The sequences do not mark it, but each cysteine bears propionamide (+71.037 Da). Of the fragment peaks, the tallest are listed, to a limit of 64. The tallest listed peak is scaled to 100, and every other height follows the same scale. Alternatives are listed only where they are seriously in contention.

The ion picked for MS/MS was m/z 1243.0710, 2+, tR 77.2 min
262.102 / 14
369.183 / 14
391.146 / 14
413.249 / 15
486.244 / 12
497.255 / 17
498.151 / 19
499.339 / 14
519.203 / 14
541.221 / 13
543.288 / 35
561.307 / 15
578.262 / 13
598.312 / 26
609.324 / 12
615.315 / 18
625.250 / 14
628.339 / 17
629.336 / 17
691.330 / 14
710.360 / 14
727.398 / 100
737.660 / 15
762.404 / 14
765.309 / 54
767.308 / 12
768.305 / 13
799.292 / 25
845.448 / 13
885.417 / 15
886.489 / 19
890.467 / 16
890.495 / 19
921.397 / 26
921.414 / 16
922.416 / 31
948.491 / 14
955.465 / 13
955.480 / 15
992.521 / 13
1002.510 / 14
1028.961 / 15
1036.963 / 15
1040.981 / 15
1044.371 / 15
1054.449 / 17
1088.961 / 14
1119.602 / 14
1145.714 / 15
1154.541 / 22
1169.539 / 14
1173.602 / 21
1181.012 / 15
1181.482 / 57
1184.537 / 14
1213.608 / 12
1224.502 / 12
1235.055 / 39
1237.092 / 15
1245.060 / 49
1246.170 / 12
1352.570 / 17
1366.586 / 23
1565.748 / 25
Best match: IADISQVYTQNAEMRPLGCCM [likely, 70%] or another sequence or form [unlikely, 30%]
Observed mass: 2484.127 Da
Fragment ions: 498.151 = y3, 628.339 = b6, 710.360 = b7-NH3, 727.398 = b7, 765.309 = y6, 890.467 = b8, 921.414 = y7, 1036.963 = y17²⁺, 1181.482 = y9, 1366.586 = y11

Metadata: The sample under study is from Homo sapiens. The sample: material: cerebral cortex; clinical group: Alzheimer disease; extract: sarkosyl-insoluble fraction. The protease here was trypsin. Instrument of acquisition: timsTOF Pro.